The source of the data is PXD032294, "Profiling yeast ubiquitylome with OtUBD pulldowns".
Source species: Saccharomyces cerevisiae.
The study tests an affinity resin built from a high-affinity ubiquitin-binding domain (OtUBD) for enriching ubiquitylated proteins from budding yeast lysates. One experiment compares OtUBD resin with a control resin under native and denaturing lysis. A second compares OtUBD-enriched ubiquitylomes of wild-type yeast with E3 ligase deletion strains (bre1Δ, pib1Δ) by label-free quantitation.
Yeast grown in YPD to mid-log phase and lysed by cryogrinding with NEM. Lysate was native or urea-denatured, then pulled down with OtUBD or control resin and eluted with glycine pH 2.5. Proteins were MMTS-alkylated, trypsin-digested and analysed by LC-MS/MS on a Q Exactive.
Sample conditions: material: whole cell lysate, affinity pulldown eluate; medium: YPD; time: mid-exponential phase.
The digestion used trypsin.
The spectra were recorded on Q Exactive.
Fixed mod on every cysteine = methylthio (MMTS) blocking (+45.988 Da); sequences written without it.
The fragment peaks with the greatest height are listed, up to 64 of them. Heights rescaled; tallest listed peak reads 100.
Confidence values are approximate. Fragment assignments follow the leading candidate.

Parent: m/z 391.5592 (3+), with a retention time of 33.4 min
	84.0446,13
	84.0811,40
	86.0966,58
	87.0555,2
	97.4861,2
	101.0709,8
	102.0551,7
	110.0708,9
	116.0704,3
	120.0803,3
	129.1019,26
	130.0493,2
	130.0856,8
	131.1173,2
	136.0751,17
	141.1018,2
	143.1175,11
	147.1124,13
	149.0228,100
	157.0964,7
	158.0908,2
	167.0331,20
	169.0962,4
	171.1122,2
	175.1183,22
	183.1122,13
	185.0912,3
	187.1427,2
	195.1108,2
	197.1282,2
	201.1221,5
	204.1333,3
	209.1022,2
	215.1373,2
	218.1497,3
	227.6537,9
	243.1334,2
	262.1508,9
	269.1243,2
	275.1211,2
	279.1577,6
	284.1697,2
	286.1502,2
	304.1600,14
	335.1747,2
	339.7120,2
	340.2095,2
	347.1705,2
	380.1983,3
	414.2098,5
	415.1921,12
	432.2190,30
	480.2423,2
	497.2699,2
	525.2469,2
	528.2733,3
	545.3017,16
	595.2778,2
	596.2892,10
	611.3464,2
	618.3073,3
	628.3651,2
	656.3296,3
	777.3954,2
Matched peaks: 86.10 = Imm-L/I; 84.08 = Imm-K-NH3; 432.22 = y3; 129.10 = b2^2+; 175.12 = y1; 545.30 = y4; 304.16 = y2; 84.04 = Imm-E-H2O; 415.19 = y3-NH3; 101.07 = Imm-Q; 102.06 = Imm-E; 414.21 = y3-H2O; 528.27 = y4-NH3; 656.33 = y5-H2O; 628.37 = b5; 158.09 = y1-NH3; 286.15 = y2-H2O
Hits:
1) KKELELQER [99%]
Formula: C50H89N15O17
Bond coverage: 5 of 8
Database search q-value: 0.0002
Organism: Saccharomyces cerevisiae
Precursor neutral mass: 1171.656 Da